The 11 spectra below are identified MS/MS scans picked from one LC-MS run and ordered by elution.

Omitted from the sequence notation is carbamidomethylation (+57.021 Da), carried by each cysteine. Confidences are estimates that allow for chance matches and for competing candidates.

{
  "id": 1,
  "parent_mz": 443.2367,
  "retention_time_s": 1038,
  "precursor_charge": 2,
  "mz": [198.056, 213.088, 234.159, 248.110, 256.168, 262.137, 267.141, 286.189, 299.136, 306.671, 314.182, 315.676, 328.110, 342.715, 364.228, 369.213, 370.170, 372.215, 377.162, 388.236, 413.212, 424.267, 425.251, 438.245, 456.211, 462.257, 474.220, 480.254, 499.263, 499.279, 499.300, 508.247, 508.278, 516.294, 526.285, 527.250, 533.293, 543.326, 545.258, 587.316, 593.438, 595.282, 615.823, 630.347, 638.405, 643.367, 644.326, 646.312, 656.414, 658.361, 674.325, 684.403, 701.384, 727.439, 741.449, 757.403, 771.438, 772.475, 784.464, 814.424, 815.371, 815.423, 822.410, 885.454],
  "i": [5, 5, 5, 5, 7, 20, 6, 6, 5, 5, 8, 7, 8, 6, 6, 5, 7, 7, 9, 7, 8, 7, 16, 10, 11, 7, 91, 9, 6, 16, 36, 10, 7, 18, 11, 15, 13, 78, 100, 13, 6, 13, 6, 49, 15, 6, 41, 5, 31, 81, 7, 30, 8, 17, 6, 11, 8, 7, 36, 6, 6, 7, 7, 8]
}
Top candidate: AGLVAPDDK
Confidence in the match: very high, 99%
Lower-ranked matches: n/a
Share of listed intensity explained: 30%
Taxon: Caulobacter vibrioides
Peak labels:
y2: 262.137
internal PDD: 328.110
y3: 377.162
y4-18: 456.211
y4: 474.220
y5-18: 527.250
y5: 545.258
y6: 644.326
y7: 757.403
y8: 814.424

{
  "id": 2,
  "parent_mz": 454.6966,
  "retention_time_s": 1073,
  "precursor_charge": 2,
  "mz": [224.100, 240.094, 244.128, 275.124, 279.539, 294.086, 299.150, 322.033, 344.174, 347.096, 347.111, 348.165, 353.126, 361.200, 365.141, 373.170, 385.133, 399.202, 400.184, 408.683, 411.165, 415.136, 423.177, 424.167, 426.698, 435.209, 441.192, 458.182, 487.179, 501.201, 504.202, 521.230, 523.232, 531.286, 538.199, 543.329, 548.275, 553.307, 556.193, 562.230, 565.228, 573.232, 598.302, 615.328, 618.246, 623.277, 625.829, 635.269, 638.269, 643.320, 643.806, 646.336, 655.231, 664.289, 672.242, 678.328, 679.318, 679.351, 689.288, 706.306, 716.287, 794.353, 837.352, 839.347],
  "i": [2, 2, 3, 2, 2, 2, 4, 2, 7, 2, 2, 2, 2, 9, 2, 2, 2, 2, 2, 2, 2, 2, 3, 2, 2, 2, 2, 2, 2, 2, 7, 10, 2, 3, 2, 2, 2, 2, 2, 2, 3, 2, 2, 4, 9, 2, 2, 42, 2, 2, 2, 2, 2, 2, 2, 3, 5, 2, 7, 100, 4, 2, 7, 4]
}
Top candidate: AMANCWR
Confidence in the match: very high, 99%
Lower-ranked matches: n/a
Share of listed intensity explained: 63%
Taxon: Caulobacter vibrioides
Peak labels:
y2-17: 344.174
y2: 361.200
y3-17: 504.202
y3: 521.230
y4-17: 618.246
y4: 635.269
y5-17: 689.288
y5: 706.306
y6: 837.352

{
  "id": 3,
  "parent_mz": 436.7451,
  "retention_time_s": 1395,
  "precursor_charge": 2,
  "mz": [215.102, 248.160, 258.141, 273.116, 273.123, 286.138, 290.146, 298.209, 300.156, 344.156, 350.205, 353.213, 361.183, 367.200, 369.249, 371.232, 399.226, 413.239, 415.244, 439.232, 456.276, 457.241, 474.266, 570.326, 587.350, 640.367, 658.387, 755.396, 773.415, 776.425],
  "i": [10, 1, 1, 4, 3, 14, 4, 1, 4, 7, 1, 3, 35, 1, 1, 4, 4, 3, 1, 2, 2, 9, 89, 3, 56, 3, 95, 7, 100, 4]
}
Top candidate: VDALIADR
Confidence in the match: very high, 99%
Lower-ranked matches: n/a
Share of listed intensity explained: 95%
Taxon: Caulobacter vibrioides
Peak labels:
b2: 215.102
a3: 258.141
y2-17: 273.116
b3: 286.138
y2: 290.146
internal ALI: 298.209
internal DAL: 300.156
y3-17: 344.156
y3: 361.183
internal ALIA: 369.249
b4: 399.226
internal DALI: 413.239
y4-17: 457.241
y4: 474.266
y5-17: 570.326
y5: 587.350
y6: 658.387
y7-18: 755.396
y7: 773.415

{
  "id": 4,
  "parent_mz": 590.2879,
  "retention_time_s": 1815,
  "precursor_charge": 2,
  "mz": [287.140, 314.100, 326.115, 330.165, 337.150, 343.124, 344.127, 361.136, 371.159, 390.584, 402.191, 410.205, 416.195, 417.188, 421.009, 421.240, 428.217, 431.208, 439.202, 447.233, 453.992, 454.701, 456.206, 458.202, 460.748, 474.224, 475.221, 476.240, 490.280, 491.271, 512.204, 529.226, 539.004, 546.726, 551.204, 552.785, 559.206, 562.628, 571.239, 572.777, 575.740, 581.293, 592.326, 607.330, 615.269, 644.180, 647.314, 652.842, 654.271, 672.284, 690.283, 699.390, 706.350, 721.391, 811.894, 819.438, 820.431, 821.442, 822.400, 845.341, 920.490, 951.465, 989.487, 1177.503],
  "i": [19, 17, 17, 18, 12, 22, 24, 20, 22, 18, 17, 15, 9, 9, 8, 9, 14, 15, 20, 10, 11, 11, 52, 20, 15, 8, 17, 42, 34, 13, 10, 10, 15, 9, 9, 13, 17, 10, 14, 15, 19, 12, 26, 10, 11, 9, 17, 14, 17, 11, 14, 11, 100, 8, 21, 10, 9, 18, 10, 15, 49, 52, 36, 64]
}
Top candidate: DGSTLDTAPFR
Confidence in the match: high, 90%
Lower-ranked matches: n/a
Share of listed intensity explained: 29%
Taxon: Caulobacter vibrioides
Peak labels:
internal TLD: 330.165
b4-18: 343.124
b4: 361.136
b5-18: 456.206
y8^2+: 460.748
b5: 474.224
y4: 490.280
b6-18: 571.239
b7-18: 672.284
y6: 706.350
y7: 819.438
y8: 920.490

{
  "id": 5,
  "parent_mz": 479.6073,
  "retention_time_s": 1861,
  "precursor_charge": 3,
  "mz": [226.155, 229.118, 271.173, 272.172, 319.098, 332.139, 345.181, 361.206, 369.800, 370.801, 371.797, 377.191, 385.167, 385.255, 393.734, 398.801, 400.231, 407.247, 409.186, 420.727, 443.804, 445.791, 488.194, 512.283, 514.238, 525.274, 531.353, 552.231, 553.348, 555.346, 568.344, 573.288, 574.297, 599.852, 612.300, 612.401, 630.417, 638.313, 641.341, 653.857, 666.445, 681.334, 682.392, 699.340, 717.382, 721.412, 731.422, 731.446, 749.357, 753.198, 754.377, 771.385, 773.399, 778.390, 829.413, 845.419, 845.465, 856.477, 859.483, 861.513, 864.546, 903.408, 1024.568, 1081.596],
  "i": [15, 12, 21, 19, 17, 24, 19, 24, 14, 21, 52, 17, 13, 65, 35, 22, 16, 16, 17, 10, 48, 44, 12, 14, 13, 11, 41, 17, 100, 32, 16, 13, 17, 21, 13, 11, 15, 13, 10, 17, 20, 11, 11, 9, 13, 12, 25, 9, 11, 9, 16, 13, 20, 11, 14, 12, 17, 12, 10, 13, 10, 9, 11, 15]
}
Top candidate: LDKTDPTLPAPLR
Confidence in the match: high, 90%
Lower-ranked matches: n/a
Share of listed intensity explained: 22%
Taxon: Caulobacter vibrioides
Peak labels:
b2: 229.118
y2-17: 271.173
b7-18^2+: 377.191
y3: 385.255
y5: 553.348
b5: 573.288
y12-17^2+: 653.857
b7: 771.385
y8: 864.546

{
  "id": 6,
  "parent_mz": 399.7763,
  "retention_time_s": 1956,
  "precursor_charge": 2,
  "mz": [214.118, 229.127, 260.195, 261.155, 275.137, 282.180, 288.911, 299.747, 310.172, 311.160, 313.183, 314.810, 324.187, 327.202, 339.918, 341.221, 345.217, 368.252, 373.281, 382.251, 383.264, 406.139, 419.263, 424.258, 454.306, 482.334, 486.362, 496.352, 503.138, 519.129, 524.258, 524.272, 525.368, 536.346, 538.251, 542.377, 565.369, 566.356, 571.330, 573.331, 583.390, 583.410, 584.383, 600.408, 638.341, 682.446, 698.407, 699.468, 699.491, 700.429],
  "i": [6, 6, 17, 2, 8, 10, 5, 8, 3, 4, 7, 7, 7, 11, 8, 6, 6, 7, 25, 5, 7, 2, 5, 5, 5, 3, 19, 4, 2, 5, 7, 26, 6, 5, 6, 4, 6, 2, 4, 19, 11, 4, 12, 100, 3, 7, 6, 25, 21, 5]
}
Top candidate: VVNIILK
Confidence in the match: very high, 99%
Lower-ranked matches: n/a
Share of listed intensity explained: 46%
Taxon: Caulobacter vibrioides
Peak labels:
internal VN: 214.118
y2: 260.195
b3: 313.183
internal VNI: 327.202
y3: 373.281
y4: 486.362
y5-17: 583.390
y5: 600.408
y6-17: 682.446
y6: 699.468

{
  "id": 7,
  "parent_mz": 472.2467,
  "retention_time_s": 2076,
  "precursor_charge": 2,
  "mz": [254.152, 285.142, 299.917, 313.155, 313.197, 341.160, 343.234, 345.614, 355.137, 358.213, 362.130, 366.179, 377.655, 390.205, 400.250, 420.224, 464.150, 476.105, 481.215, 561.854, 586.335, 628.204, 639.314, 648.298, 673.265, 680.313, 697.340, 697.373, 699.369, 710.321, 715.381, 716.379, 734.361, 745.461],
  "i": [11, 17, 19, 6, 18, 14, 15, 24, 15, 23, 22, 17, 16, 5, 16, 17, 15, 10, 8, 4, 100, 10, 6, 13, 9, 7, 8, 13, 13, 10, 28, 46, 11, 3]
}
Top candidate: DLEWGPVK
Confidence in the match: very high, 99%
Lower-ranked matches: n/a
Share of listed intensity explained: 36%
Taxon: Caulobacter vibrioides
Peak labels:
internal GPV: 254.152
internal WGP: 341.160
y3: 343.234
y4: 400.250
y5: 586.335
b6-18: 680.313
y6-18: 697.373
y6: 715.381

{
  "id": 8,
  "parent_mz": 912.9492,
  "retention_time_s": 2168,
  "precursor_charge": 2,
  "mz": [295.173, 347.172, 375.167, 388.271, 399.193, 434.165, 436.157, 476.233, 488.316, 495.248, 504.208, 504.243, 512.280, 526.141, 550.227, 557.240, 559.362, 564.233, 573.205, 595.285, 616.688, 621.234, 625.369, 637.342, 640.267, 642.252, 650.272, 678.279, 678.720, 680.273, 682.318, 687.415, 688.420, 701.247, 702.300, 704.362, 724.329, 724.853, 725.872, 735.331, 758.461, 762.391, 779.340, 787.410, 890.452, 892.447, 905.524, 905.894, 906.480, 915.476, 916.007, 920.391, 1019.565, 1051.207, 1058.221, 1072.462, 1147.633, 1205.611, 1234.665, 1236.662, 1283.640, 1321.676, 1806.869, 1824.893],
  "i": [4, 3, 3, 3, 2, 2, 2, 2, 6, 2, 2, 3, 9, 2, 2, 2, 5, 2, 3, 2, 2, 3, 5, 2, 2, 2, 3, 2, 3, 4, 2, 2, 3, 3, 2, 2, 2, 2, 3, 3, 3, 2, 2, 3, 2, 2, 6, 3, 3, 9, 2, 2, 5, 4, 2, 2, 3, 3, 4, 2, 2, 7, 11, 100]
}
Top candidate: MSGVESSGANFAQATLVR
Confidence in the match: very high, 99%
Lower-ranked matches: n/a
Share of listed intensity explained: 51%
Taxon: Caulobacter vibrioides
Peak labels:
b4: 375.167
y4: 488.316
b5: 504.208
y5: 559.362
b7: 678.279
y6: 687.415
y14^2+: 725.872
y7: 758.461
y8: 905.524
b10: 920.391
y9: 1019.565
y11: 1147.633
y12: 1234.665
y13: 1321.676
precursor: 1824.893

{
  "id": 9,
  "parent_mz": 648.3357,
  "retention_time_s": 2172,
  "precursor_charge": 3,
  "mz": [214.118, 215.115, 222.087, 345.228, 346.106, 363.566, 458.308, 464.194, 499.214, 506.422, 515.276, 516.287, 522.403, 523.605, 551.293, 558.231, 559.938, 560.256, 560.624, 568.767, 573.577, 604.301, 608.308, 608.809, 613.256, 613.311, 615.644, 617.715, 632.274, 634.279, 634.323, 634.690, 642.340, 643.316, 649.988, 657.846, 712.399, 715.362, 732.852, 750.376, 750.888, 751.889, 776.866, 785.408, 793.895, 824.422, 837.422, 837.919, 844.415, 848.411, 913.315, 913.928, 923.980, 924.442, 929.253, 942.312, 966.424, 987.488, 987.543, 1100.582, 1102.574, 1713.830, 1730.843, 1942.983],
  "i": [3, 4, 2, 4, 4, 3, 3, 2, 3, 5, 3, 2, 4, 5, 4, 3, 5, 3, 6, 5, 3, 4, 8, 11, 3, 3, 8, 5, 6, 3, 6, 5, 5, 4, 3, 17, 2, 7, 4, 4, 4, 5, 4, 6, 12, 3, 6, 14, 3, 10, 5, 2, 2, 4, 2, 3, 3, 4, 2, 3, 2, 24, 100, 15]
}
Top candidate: VLGSSANVDLYNHDLIGR
Confidence in the match: very high, 99%
Lower-ranked matches: n/a
Share of listed intensity explained: 54%
Taxon: Caulobacter vibrioides
Peak labels:
internal NV: 214.118
y2-17: 215.115
y3: 345.228
y4: 458.308
b6: 515.276
y10^2+: 608.308
y10^2+ isotope: 608.809
precursor-18^3+: 642.340
y11^2+: 657.846
y13^2+: 750.376
y14^2+: 793.895
y7: 824.422
y15^2+: 837.422
y8: 987.488
y9: 1100.582
y16-17: 1713.830
y16: 1730.843
precursor: 1942.983

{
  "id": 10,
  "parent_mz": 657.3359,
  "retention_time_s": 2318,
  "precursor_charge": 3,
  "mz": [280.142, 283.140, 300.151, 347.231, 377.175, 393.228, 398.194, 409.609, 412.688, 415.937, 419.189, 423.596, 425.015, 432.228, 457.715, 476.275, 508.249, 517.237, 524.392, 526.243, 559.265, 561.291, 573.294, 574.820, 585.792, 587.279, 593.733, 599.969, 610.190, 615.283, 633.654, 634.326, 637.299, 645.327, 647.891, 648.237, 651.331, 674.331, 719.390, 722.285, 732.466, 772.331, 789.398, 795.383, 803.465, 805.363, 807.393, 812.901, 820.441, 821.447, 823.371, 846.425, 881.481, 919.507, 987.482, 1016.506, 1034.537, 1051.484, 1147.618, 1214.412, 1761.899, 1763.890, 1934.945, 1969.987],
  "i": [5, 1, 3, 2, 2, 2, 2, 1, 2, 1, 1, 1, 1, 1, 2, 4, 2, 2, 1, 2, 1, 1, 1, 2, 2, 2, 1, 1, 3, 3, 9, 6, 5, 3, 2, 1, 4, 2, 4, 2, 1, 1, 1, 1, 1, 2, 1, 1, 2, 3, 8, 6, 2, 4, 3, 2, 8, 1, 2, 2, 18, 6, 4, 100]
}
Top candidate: AHALDEWIDVTKDESLK
Confidence in the match: very high, 99%
Lower-ranked matches: n/a
Share of listed intensity explained: 70%
Taxon: Caulobacter vibrioides
Peak labels:
b3: 280.142
y3: 347.231
b4: 393.228
y4: 476.275
b5: 508.249
b9-18^2+: 517.237
b9^2+: 526.243
y5-18: 573.294
y16^3+: 633.654
b6: 637.299
precursor-18^3+: 651.331
y6: 719.390
y13^2+: 789.398
a7: 795.383
b7-18: 805.363
y7: 820.441
b7: 823.371
y8: 919.507
y9-18: 1016.506
y9: 1034.537
b9: 1051.484
y10: 1147.618
y15: 1761.899
precursor: 1969.987

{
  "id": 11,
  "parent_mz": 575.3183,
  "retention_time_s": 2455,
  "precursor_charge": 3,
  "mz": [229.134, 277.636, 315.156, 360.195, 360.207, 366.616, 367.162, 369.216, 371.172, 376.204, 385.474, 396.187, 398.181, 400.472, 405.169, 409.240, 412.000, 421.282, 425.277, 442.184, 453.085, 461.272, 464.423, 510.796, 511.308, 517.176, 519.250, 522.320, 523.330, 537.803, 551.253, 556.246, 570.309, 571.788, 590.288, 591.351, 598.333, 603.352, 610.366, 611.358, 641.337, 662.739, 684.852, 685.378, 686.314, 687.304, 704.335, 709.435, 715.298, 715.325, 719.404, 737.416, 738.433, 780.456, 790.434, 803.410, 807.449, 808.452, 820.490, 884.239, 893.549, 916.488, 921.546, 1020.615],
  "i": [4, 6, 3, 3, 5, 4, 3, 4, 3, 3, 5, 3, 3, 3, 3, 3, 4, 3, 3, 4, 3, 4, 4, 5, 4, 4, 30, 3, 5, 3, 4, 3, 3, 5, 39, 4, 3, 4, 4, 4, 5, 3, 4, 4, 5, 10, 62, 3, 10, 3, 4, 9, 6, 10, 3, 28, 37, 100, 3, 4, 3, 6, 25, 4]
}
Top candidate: TPLPLSQAIVNADGTAR
Confidence in the match: very high, 99%
Lower-ranked matches: n/a
Share of listed intensity explained: 63%
Taxon: Caulobacter vibrioides
Peak labels:
b4: 409.240
internal PLPL: 421.282
y5: 519.250
b5: 522.320
y6: 590.288
b6-18: 591.351
y7-18: 686.314
y7-17: 687.304
y7: 704.335
b7-18: 719.404
b7: 737.416
a8: 780.456
b8-18: 790.434
y8: 803.410
b8: 808.452
a9: 893.549
y9: 916.488
b9: 921.546
b10: 1020.615

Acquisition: The sample was prepared from Caulobacter vibrioides NA1000. Recorded for this sample: strain: NA1000; medium: PYE. Proteolysis was carried out with trypsin. The peptides were measured on timsTOF Pro.